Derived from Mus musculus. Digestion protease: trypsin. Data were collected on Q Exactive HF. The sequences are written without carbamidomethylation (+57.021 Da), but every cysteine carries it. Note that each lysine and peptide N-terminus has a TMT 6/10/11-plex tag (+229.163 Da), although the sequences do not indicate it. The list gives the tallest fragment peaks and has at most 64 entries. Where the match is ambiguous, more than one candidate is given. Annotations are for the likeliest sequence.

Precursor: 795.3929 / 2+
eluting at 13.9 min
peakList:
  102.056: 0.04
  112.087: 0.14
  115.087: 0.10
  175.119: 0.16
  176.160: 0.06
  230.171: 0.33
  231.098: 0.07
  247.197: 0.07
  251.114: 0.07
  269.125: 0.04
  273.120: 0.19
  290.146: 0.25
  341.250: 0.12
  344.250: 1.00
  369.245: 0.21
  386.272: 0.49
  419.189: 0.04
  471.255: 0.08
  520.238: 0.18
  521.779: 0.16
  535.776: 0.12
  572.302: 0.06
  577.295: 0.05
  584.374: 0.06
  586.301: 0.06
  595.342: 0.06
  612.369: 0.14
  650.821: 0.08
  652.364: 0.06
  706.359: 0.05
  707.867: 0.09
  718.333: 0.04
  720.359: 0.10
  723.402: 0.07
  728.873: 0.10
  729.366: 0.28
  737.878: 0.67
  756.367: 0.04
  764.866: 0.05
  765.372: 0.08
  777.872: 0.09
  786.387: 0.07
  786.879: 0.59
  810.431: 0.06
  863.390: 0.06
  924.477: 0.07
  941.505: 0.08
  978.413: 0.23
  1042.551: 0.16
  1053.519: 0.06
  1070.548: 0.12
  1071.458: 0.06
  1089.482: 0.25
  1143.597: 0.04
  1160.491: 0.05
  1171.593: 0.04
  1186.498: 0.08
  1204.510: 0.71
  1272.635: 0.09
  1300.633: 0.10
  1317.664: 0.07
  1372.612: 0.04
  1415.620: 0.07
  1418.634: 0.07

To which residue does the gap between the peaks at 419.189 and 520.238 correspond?
That is a gap of 101.049, so it matches threonine (T) (residue mass 101.048).

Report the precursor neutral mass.
Multiplying (m/z − 1.00728) by 2 gives a neutral mass of 1588.771 Da.

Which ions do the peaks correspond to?
y(2) +RD (290.146); y(3) +E (419.189); y(4) +T (520.238); y(9) (978.413); y(11) +PE (1204.510); b(1) +R (386.272); b(3) +PE (612.369); b(7) (941.505); b(7)++ (471.255); b(8) +E (1070.548); b(8)++ (535.776); b(9) +T (1171.593); b(9)++ (586.301); b(10) +E (1300.633); b(10)++ (650.821); b(11)++ +R (728.873); y(2)-NH3 (273.120); y(11)-H2O (1186.498); b(3)-NH3 (595.342); b(4)-NH3 (652.364); b(5)-NH3 (723.402); b(6)-NH3 (810.431); b(7)-NH3 (924.477); b(8)-NH3 (1053.519); b(9)-H2O++ (577.295); b(11)-NH3++ (720.359); a(3) (584.374); a(8) (1042.551); a(9) (1143.597); a(10) (1272.635); precursor-H2O++ (786.387); precursor-NH3++ (786.879); int. ET (231.098); imm(E) (102.056); imm(R-NH3) (112.087); intact tag (230.171)

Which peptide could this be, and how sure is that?
RPEGASNETERD
Certainty: very high, 99%

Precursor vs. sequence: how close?
That is an error of +4.3 ppm, since the calculated m/z is 795.3895.

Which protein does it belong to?
Peroxisomal membrane protein PEX14 (Pex14, Q9R0A0), residues 365 to 376.

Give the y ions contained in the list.
y2, y3, y4, y9 and y11.